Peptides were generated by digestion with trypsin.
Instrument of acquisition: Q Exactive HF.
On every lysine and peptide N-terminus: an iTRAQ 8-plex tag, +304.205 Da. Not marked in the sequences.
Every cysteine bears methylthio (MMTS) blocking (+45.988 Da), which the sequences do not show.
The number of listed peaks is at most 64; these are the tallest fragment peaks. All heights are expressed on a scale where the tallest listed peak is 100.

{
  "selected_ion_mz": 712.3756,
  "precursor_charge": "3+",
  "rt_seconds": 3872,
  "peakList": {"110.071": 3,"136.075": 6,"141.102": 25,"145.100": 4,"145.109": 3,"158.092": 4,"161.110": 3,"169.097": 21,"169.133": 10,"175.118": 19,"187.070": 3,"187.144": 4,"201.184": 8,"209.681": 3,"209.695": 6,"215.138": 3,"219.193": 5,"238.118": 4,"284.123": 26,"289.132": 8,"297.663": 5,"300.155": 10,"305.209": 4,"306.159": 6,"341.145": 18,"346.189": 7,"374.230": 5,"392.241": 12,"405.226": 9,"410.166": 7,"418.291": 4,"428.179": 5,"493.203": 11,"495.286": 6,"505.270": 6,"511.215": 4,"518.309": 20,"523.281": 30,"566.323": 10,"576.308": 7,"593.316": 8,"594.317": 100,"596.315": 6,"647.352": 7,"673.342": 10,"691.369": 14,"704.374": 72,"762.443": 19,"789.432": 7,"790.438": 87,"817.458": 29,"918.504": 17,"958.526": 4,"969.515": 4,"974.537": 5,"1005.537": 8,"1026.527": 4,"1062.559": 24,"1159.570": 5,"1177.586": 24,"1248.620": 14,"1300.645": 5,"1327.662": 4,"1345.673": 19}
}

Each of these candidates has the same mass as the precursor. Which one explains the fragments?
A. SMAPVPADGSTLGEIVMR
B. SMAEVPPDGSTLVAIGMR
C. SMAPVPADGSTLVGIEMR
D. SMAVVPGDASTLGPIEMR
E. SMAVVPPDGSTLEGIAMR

The answer is SMAPVPADGSTLGEIVMR, option A. How many b and y ions does each candidate match? 20 for A, 5 for B, 17 for C, 5 for D and 6 for E.

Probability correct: 99%
Peak labels: 141.102 (internal-AP-CO), 158.092 (y1-NH3), 169.097 (internal-AP), 175.118 (y1), 187.070 (internal-AD), 187.144 (internal-TL-CO), 215.138 (internal-TL), 284.123 (internal-PAD), 289.132 (y2-NH3), 300.155 (internal-LGE), 305.209 (tag ion), 306.159 (y2), 341.145 (internal-PADG), 392.241 (b1), 405.226 (y3), 428.179 (internal-PADGS), 495.286 (a2), 505.270 (b2-H2O), 518.309 (y4), 523.281 (b2), 566.323 (a3), 576.308 (b3-H2O), 594.317 (b3), 647.352 (y5), 673.342 (y13²⁺), 691.369 (b4), 704.374 (y6), 762.443 (a5), 790.438 (b5), 817.458 (y7), 918.504 (y8), 958.526 (b7), 1005.537 (y9), 1062.559 (y10), 1159.570 (y11-H2O), 1177.586 (y11), 1248.620 (y12), 1300.645 (b11-H2O), 1327.662 (y13-H2O), 1345.673 (y13)